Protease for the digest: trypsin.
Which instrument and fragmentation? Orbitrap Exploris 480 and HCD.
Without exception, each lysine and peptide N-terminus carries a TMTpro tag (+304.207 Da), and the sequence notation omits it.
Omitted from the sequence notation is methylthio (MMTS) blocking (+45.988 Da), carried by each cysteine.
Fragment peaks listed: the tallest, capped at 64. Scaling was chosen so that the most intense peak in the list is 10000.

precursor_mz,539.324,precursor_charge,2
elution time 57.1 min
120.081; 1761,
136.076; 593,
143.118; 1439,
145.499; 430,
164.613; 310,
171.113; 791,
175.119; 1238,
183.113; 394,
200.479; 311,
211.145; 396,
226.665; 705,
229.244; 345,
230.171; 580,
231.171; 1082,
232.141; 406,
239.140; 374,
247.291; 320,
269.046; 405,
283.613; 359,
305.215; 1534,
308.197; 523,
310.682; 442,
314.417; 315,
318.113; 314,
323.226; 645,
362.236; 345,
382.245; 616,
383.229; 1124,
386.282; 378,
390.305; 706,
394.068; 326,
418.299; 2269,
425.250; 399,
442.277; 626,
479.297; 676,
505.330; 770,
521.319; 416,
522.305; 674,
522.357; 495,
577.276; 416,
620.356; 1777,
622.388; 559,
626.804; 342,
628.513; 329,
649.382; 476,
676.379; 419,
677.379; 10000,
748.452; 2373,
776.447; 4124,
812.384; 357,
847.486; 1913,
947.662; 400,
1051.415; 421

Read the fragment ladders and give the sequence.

The precursor at m/z 539.324, charge 2+, has a neutral mass of 1076.633 Da.

b series, read from the N-terminus, beginning at a proton (1.007):
b1 418.299: +417.292 = L/I with the terminal +304.21
b2 505.330: +87.031 = S
b3 620.356: +115.026 = D
b4 677.379: +57.023 = G
b5 776.447: +99.068 = V
b6 847.486: +71.039 = A
Gap from the last b ion to MH+ - H2O: 212.14 = possibly L/I + V (order not shown)

Combined: LSDGVA<gap 212.14>. These steps give only the mass of each gap. Each L may be isoleucine.

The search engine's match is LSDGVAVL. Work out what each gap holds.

The gap of 212.14 is VL, calculated 212.152.
Whole peptide: calculated 1076.640 Da, measured 1076.633.

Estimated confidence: firm
Peak labels: {"143.118": "internal-VA-CO", "171.113": "internal-VA", "231.171": "y2", "305.215": "cleaved tag", "390.305": "a1", "418.299": "b1", "505.330": "b2", "620.356": "b3", "649.382": "a4", "677.379": "b4", "748.452": "a5", "776.447": "b5", "847.486": "b6"}